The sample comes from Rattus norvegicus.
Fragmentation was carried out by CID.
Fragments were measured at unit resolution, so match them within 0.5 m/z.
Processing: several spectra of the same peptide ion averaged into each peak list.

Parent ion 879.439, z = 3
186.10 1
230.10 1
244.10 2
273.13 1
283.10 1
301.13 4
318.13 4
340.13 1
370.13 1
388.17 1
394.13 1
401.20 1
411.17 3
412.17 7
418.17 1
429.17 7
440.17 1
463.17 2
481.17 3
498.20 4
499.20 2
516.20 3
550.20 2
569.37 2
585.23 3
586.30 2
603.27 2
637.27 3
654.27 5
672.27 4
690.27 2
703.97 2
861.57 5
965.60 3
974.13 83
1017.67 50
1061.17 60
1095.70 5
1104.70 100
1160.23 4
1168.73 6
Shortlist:
  AGDGQSSSPQEGEAVVLNQGPTVRPR - 0.90
Calculated mass: 2635.2950 Da
Annotated peaks: b3 = 244.10; b4 = 301.13; b5-NH3 = 412.17; b5 = 429.17; b6-H2O = 498.20; b6 = 516.20; b7-H2O = 585.23; b7 = 603.27; b8-H2O = 672.27; b8 = 690.27; y13²⁺ = 703.97; y16²⁺ = 861.57; y18²⁺ = 974.13; y19²⁺ = 1017.67; y20²⁺ = 1061.17; y21-H2O²⁺ = 1095.70; y21²⁺ = 1104.70; y22²⁺ = 1168.73